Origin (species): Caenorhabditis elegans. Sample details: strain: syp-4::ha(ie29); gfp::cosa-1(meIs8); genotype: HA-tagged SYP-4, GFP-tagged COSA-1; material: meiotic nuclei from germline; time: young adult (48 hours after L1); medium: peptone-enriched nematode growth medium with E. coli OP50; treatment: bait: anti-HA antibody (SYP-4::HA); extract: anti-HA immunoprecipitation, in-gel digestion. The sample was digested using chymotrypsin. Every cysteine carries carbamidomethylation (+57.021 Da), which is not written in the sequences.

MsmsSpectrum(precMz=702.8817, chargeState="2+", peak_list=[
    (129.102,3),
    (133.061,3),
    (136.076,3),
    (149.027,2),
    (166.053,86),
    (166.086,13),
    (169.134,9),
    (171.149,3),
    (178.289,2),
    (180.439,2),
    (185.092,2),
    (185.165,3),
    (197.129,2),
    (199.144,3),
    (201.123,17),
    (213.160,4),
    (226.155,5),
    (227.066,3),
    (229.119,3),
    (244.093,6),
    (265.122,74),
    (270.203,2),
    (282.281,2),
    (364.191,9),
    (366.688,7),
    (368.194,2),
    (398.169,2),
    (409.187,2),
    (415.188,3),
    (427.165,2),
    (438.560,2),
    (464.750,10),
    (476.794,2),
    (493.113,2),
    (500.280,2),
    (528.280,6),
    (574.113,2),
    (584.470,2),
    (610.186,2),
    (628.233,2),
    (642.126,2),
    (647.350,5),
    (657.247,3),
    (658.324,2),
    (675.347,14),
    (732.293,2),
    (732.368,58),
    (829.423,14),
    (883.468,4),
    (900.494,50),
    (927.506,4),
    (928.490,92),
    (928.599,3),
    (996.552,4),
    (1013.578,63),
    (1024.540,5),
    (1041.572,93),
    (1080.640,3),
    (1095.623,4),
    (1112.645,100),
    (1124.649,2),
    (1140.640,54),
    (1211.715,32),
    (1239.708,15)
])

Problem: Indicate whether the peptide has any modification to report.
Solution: The answer is yes: oxidation on M12.

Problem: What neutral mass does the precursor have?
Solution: 1403.749 Da, calculated as (m/z − 1.00728) × 2.

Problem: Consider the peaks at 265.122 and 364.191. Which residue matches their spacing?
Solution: Gap: 99.069 | Match: valine (V) | Residue mass: 99.068

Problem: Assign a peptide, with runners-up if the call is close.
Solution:
  REEIFGPVLVVM[Oxidation] [99%]

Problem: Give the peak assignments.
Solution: 166.053 y1 | 265.122 y2 | 364.191 y3 | 528.280 b4 | 675.347 b5 | 732.368 b6 | 366.688 b6++ | 829.423 b7 | 928.490 b8 | 464.750 b8++ | 1041.572 b9 | 1140.640 b10 | 1239.708 b11 | 201.123 y2-CH4SO | 398.169 b3-NH3 | 658.324 b5-NH3 | 1024.540 b9-NH3 | 500.280 a4 | 647.350 a5 | 900.494 a8 | 1013.578 a9 | 1112.645 a10 | 1211.715 a11 | 169.134 int(PV-CO) | 171.149 int(VV-CO) | 185.165 int(VL-CO) | 197.129 int(PV) | 199.144 int(VV) | 213.160 int(VL)